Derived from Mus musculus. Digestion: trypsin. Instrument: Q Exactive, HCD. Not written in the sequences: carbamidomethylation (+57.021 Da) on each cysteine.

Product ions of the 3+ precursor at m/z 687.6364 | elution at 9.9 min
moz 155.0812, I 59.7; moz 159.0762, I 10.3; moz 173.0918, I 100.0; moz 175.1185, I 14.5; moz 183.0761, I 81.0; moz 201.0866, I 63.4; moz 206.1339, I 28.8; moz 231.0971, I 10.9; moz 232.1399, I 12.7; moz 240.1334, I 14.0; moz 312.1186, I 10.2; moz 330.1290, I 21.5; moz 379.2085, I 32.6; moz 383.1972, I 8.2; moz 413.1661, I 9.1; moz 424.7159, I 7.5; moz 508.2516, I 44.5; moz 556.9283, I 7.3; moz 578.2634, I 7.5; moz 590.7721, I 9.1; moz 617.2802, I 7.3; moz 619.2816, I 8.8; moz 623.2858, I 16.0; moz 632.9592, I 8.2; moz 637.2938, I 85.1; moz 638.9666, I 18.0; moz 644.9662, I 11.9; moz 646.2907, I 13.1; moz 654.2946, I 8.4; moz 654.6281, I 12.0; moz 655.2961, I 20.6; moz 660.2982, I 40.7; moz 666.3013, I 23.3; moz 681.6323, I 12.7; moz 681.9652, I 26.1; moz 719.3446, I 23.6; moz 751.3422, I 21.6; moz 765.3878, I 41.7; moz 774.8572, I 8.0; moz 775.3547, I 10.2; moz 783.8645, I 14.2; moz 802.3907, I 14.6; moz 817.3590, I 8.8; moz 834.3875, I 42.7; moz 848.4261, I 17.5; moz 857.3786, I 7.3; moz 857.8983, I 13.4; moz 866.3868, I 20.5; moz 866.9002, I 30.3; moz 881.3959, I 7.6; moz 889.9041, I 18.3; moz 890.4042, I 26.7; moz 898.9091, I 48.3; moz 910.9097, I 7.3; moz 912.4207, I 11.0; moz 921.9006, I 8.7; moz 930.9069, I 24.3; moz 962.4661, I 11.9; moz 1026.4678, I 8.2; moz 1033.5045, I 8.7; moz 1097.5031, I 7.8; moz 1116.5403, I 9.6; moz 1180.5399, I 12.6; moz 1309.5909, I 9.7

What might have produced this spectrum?
(+42.01)-SAETEKEM(+15.99)ANM(+15.99)KEEFGR (0.99)

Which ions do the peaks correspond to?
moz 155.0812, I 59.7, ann ?; moz 159.0762, I 10.3, ann ?; moz 173.0918, I 100.0, ann a2; moz 175.1185, I 14.5, ann y1; moz 183.0761, I 81.0, ann b2-H2O; moz 201.0866, I 63.4, ann b2; moz 206.1339, I 28.8, ann ?; moz 231.0971, I 10.9, ann int ET; moz 232.1399, I 12.7, ann y2; moz 240.1334, I 14.0, ann ?; moz 312.1186, I 10.2, ann b3-H2O; moz 330.1290, I 21.5, ann b3; moz 379.2085, I 32.6, ann y3; moz 383.1972, I 8.2, ann y6 2+; moz 413.1661, I 9.1, ann b4-H2O; moz 424.7159, I 7.5, ann ?; moz 508.2516, I 44.5, ann y4; moz 556.9283, I 7.3, ann ?; moz 578.2634, I 7.5, ann ?; moz 590.7721, I 9.1, ann ?; moz 617.2802, I 7.3, ann ?; moz 619.2816, I 8.8, ann y5-H2O; moz 623.2858, I 16.0, ann ?; moz 632.9592, I 8.2, ann ?; moz 637.2938, I 85.1, ann y5; moz 638.9666, I 18.0, ann ?; moz 644.9662, I 11.9, ann ?; moz 646.2907, I 13.1, ann ?; moz 654.2946, I 8.4, ann ?; moz 654.6281, I 12.0, ann ?; moz 655.2961, I 20.6, ann ?; moz 660.2982, I 40.7, ann ?; moz 666.3013, I 23.3, ann p-CH4SO 3+; moz 681.6323, I 12.7, ann p-H2O 3+; moz 681.9652, I 26.1, ann p-NH3 3+; moz 719.3446, I 23.6, ann y12-CH4SO 2+; moz 751.3422, I 21.6, ann y12 2+; moz 765.3878, I 41.7, ann y6; moz 774.8572, I 8.0, ann ?; moz 775.3547, I 10.2, ann ?; moz 783.8645, I 14.2, ann ?; moz 802.3907, I 14.6, ann ?; moz 817.3590, I 8.8, ann b7; moz 834.3875, I 42.7, ann y14-CH4SO 2+; moz 848.4261, I 17.5, ann y7-CH4SO; moz 857.3786, I 7.3, ann y14-H2O 2+; moz 857.8983, I 13.4, ann ?; moz 866.3868, I 20.5, ann y14 2+; moz 866.9002, I 30.3, ann ?; moz 881.3959, I 7.6, ann ?; moz 889.9041, I 18.3, ann ?; moz 890.4042, I 26.7, ann ?; moz 898.9091, I 48.3, ann y15-CH4SO 2+; moz 910.9097, I 7.3, ann ?; moz 912.4207, I 11.0, ann y7; moz 921.9006, I 8.7, ann y15-H2O 2+; moz 930.9069, I 24.3, ann y15 2+; moz 962.4661, I 11.9, ann y8-CH4SO; moz 1026.4678, I 8.2, ann y8; moz 1033.5045, I 8.7, ann y9-CH4SO; moz 1097.5031, I 7.8, ann y9; moz 1116.5403, I 9.6, ann ?; moz 1180.5399, I 12.6, ann y10-CH4SO; moz 1309.5909, I 9.7, ann y11-CH4SO